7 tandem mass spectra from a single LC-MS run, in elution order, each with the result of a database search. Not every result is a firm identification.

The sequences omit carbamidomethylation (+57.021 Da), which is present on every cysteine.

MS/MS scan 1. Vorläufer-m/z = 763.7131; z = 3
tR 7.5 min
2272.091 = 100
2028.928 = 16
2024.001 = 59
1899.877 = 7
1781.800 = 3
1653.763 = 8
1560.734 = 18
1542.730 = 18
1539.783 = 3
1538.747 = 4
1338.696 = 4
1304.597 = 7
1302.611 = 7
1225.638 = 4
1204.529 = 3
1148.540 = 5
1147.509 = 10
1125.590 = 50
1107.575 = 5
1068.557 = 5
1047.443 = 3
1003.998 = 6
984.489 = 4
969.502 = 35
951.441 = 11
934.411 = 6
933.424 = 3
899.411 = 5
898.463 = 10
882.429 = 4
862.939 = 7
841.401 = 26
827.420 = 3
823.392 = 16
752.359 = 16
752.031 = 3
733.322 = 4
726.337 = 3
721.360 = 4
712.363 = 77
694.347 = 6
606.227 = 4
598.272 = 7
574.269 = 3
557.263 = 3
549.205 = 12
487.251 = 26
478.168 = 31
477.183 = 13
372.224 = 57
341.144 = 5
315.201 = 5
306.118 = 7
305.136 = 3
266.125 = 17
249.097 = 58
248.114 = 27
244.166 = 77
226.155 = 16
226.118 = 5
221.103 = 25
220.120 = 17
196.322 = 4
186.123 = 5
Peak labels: y2 244.166 | y3 315.201 | y4 372.224 | b2 266.125 | y2-H2O 226.155 | y7-NH3 694.347 | y8-NH3 823.392 | y11-NH3 1107.575 | b2-H2O 248.114 | b2-NH3 249.097 | b3-H2O 305.136 | b3-NH3 306.118 | b5-H2O 477.183 | b5-NH3 478.168 | b6-NH3 549.205 | b7-NH3 606.227 | b10-H2O 933.424 | b12-NH3 1147.509 | b13-NH3 1204.529 | b14-H2O 1302.611 | b16-NH3 1560.734 | internal-GK 186.123 | internal-PQ 226.118
Sequences that fit:
* QHGGDAGKAENVGVKEPQNGAPK with an M+1 precursor (0.30)
* KPREPTAGQKMWECQFAPK (0.20)
More than one peptide fits the precursor and some of the fragments.

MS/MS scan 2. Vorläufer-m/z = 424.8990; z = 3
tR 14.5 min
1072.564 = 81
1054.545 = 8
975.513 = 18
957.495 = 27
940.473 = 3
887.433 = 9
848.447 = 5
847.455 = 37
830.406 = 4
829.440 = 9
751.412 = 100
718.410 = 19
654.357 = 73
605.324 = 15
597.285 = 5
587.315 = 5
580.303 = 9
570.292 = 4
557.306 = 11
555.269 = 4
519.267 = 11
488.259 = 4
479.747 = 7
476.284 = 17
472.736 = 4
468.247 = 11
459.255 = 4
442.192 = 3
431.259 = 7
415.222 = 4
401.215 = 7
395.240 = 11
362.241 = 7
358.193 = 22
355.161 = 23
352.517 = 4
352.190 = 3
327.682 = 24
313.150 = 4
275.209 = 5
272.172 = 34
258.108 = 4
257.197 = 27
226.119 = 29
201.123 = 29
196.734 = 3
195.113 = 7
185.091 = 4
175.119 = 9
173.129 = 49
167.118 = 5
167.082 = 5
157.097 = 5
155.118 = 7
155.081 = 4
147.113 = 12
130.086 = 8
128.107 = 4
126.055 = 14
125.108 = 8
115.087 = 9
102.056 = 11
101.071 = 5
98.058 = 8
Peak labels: y1 147.113 | y4++ 272.172 | y7 975.513 | y7++ 488.259 | y8 1072.564 | y8+++ 358.193 | y9++ 580.303 | b2 201.123 | y1-NH3 130.086 | y7-NH3++ 479.747 | a2 173.129
Sequences that fit:
* LSPWM(ox)VPLWK (0.35)

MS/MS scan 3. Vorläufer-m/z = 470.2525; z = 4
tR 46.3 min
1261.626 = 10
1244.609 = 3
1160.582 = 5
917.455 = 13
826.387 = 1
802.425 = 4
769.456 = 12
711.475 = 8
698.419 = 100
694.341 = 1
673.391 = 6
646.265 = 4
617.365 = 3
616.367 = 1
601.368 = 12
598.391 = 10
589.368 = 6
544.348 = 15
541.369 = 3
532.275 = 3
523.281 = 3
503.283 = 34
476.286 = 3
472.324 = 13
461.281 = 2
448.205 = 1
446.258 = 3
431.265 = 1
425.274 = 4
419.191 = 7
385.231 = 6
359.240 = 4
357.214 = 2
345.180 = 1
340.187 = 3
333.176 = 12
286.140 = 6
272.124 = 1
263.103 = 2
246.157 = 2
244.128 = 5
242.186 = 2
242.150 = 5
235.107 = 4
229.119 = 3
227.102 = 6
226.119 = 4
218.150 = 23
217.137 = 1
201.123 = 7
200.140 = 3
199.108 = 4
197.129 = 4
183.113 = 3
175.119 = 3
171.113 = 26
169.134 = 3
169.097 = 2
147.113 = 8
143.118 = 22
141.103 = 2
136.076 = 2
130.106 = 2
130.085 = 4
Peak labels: no ion series assigned
Sequences that fit: unassigned
A peptide near this m/z would explain some peaks: IKDFLTNKDEGLGLDAK (4+), giving y1 147.113 | y2 218.150 | b2 242.186 | y3 333.176 | b3 357.214 | y4 446.258 | y5 503.283 | y6 616.367 | b5 617.365 | y7 673.391 | y8 802.425 | y9 917.455

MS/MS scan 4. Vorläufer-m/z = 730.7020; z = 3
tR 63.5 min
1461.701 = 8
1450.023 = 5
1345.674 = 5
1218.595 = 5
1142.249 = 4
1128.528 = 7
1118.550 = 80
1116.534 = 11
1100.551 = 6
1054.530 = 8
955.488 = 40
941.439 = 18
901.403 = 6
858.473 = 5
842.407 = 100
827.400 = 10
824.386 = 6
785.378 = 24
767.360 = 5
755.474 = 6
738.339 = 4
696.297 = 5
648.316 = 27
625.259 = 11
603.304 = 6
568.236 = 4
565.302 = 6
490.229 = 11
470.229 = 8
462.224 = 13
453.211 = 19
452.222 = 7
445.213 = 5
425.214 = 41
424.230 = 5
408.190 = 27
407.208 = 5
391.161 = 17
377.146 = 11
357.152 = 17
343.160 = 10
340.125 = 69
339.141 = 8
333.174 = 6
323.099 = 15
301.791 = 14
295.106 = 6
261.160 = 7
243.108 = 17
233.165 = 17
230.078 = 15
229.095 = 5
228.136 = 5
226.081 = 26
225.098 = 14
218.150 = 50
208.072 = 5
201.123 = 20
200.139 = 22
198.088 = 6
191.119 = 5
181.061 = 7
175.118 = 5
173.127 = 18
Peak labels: no ion series assigned
Sequences that fit: unknown

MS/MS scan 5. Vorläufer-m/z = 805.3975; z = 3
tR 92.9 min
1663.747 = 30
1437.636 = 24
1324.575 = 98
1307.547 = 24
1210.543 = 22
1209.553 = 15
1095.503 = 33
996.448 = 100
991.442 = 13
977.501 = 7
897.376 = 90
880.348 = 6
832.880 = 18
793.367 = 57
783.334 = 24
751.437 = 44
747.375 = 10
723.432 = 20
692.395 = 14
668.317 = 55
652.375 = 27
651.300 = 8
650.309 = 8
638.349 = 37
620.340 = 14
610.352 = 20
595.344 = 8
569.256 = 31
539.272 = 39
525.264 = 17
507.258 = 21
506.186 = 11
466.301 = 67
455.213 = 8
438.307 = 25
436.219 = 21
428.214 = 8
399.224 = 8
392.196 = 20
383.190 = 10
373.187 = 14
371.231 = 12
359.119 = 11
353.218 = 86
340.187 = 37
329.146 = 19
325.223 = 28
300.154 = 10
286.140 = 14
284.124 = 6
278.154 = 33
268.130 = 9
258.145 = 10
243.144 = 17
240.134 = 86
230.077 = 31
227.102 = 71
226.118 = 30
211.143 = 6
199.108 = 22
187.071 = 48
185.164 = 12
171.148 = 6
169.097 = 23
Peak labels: no ion series assigned
Sequences that fit: unassigned

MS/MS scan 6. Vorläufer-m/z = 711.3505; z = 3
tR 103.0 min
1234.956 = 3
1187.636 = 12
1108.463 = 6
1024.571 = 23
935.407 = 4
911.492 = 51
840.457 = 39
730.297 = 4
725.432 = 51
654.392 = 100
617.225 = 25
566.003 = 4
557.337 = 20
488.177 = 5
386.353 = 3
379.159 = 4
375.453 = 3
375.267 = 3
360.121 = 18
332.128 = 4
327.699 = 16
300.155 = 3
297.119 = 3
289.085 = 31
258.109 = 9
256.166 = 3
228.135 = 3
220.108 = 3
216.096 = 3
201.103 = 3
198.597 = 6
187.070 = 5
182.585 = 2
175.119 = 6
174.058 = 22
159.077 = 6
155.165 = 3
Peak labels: no ion series assigned
Sequences that fit: unknown

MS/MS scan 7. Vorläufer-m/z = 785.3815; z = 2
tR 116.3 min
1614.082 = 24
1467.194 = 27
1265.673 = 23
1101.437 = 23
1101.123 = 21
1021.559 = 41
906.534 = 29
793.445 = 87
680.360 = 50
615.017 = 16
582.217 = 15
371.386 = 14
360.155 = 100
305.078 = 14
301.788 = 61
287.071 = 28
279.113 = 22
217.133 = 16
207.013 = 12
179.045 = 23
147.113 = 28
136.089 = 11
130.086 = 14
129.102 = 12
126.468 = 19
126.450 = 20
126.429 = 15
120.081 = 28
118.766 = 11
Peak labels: no ion series assigned
Sequences that fit: no peptide assigned

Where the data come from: Source species: Sordaria macrospora. Sample conditions: strain: R19027 (wild type); genotype: wild type; genome: PRJNA391581; material: mycelium; time: 7 days; medium: BMM liquid medium; method: trypsin digestion, pH 8. Proteins were digested with trypsin.